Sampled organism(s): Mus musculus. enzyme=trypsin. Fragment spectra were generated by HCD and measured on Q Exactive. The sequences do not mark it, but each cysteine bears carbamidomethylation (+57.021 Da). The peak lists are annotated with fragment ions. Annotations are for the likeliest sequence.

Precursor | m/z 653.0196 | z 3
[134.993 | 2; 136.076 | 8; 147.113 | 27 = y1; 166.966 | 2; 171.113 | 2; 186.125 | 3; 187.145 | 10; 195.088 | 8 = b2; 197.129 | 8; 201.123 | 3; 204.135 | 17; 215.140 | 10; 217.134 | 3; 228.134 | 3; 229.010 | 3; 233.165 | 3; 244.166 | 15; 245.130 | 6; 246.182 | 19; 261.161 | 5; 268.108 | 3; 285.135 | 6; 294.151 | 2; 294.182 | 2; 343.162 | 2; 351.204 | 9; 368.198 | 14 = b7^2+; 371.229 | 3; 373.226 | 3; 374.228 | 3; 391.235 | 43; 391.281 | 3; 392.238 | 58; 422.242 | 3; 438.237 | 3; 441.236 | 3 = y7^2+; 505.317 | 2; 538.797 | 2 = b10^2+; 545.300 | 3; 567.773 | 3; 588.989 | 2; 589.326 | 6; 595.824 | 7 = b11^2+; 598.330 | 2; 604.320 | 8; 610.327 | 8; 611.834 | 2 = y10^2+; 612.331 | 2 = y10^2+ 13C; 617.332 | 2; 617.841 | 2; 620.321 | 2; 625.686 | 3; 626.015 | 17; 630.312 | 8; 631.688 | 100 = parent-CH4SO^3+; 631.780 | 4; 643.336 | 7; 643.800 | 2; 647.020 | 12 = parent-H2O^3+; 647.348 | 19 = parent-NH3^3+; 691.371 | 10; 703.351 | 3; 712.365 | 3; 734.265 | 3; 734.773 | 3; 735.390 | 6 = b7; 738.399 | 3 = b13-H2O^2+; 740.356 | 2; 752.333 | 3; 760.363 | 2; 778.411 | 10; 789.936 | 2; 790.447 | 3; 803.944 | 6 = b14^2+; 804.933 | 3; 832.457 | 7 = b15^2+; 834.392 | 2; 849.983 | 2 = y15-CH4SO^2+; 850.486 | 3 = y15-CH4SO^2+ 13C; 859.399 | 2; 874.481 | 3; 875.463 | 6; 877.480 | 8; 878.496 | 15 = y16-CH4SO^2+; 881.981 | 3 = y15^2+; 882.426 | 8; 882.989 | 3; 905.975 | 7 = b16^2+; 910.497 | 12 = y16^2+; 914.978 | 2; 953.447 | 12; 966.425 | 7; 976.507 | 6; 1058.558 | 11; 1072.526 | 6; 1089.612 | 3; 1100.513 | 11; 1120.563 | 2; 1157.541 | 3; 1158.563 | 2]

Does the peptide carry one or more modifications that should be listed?
Yes. To report: oxidation on M16.

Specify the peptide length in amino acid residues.
Residue count: 17.

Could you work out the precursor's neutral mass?
1956.037 Da, which is the difference m/z − 1.00728 multiplied by 3.

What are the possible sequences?
HGVGRIDIVENRFIGM(+15.99)K (prob. 99%)